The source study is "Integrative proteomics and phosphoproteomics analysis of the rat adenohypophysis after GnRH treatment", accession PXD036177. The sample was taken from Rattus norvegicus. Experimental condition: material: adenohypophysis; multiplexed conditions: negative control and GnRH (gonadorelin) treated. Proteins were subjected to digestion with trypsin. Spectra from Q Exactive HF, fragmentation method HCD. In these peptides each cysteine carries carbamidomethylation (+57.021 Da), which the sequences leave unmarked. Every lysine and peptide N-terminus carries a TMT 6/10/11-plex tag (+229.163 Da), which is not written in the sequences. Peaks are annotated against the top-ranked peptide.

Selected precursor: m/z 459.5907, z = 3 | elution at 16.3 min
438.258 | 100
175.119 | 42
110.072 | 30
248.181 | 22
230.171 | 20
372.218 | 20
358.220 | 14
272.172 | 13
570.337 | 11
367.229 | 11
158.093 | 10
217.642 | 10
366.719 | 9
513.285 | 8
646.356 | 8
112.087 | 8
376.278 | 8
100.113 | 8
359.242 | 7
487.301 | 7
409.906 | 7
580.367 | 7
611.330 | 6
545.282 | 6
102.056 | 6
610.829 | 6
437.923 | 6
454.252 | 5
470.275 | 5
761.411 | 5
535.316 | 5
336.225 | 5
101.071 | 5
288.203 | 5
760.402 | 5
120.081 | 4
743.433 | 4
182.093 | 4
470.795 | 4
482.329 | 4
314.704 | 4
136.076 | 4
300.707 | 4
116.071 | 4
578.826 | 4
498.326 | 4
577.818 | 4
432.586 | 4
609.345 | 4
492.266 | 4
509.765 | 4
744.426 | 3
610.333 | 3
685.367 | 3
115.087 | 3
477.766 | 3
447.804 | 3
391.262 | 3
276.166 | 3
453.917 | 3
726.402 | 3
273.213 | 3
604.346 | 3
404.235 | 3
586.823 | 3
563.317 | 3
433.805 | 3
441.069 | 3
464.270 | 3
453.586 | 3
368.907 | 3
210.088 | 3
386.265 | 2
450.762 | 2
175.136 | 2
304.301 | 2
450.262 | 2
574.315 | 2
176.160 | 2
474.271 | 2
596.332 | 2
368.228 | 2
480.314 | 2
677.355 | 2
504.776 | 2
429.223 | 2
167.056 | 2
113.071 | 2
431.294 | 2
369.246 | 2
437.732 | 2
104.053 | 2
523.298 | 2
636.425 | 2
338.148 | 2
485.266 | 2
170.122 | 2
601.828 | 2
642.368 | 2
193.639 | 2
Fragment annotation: y1 +R at 175.119; y2 +L at 288.203; y3 +A at 359.242; y4 +Q at 487.301; b1++ +R at 193.639; b3++ +LE at 314.704; b4 +D at 743.433; b4++ at 372.218; b6++ +M[Oxidation]Q at 509.765; b7++ +A at 545.282; b8++ +L at 601.828; y1-NH3 at 158.093; y4-NH3 at 470.275; y5-CH4SO at 570.337; y6-CH4SO at 685.367; b2-NH3 at 482.329; b4-NH3 at 726.402; precursor-CH4SO+++ at 438.258; precursor-H2O+++ at 453.586; precursor-NH3+++ at 453.917; immonium Q at 101.071; immonium E at 102.056; immonium M at 104.053; immonium R-NH3 at 112.087; whole tag at 230.171
Match: RLEDM[Oxidation]QALR 99%
Share of listed intensity explained: 45%; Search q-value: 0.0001; Taxon: Rattus norvegicus; Residues the ladder does not order: L2-E3